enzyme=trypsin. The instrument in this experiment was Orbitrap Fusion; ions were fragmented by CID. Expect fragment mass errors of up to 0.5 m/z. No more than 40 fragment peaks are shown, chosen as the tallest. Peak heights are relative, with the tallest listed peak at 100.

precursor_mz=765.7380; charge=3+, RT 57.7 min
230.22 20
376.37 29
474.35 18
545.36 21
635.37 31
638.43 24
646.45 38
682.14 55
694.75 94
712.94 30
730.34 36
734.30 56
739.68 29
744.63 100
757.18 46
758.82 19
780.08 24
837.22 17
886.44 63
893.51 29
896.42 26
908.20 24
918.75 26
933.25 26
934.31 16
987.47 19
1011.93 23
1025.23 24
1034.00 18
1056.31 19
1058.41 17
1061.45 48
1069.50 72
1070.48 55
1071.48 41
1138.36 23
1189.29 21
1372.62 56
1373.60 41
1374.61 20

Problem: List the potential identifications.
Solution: (+229.16)-C(+57.02)SSSEGAPK(+229.16)PVYNWVR - confident, 98%

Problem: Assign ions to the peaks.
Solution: 694.75 y9++; 682.14 b9++; 1061.45 b15++; 730.34 b10++ or y10++; 933.25 y7+; 918.75 b13++; 780.08 b5+; 908.20 b7+; 1011.93 b14++; 758.82 y11++; 837.22 b6+; 934.31 y7+ iso1

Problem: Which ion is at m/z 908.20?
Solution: m/z 908.20 represents b7+, namely the first 7 residues (CSSSEGA), charge 1+.

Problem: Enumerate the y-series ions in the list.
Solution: y7, y9 and y11.

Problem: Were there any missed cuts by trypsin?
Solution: There are none.